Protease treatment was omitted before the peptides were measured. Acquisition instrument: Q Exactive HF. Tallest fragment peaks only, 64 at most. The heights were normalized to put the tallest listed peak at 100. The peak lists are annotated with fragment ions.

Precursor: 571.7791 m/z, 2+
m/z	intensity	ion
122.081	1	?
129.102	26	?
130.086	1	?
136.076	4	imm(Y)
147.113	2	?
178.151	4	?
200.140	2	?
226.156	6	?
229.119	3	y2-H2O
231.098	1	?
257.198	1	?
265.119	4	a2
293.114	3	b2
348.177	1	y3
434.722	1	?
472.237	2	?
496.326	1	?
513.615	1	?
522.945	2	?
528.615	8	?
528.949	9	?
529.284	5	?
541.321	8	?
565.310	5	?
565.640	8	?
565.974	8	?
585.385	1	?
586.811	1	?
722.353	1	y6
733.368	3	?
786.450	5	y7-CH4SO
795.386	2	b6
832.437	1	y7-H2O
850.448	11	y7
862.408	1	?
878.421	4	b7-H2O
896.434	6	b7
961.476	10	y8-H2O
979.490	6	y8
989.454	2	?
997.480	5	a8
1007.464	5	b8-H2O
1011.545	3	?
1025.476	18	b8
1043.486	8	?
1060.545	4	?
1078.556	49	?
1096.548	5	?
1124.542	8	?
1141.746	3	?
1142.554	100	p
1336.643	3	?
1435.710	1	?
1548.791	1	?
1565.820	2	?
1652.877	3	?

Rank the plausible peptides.
1. YEKRM[Oxidation]ATEV (secure, 99%)